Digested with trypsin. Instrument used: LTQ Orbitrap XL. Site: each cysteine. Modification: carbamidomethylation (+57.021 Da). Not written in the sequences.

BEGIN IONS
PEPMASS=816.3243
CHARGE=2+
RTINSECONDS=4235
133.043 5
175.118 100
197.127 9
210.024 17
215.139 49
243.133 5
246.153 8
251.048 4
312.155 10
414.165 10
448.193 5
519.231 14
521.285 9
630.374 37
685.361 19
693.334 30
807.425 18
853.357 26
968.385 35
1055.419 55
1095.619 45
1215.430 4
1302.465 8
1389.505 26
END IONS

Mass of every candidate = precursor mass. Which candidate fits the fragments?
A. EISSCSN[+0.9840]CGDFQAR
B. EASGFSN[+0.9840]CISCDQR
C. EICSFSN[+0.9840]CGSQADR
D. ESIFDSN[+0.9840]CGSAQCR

A fits best.

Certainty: 99%
Peaks accounted for: y1 175.118; y9 1055.419; a2 215.139; y8 968.385; y6 693.334; y7 853.357; y12 1389.505; b3-H2O 312.155; y4 521.285; y2 246.153; y11 1302.465; imm(C(cam)) 133.043; b2 243.133; y10 1215.430